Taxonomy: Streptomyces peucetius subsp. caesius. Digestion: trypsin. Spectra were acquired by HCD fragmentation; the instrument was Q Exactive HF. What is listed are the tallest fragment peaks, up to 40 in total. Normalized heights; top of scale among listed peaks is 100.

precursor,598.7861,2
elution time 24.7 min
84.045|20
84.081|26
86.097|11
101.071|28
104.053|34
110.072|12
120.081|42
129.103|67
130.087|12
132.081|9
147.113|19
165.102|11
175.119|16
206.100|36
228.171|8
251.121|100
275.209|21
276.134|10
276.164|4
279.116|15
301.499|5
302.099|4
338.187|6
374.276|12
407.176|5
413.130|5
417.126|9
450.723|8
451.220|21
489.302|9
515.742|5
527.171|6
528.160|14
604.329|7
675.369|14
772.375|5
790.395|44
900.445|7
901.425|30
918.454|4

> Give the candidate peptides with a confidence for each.
1. MFQN(deam)ADDVKK (99%)

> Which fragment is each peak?
147.113 y1
275.209 y2
374.276 y3
489.302 y4
604.329 y5
675.369 y6
338.187 y6^2+
790.395 y7
918.454 y8
279.116 b2
407.176 b3
129.103 y1-H2O
130.087 y1-NH3
900.445 y8-H2O
901.425 y8-NH3
450.723 y8-H2O^2+
451.220 y8-NH3^2+
251.121 a2
228.171 int(VK)
276.134 int(FQ)
302.099 int(N(deam)AD)
417.126 int(N(deam)ADD)
84.045 immonium Q-NH3
84.081 immonium K-NH3
101.071 immonium Q
104.053 immonium M
120.081 immonium F

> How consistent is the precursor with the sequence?
The mass error is +2.8 ppm, as the calculated m/z is 598.7844.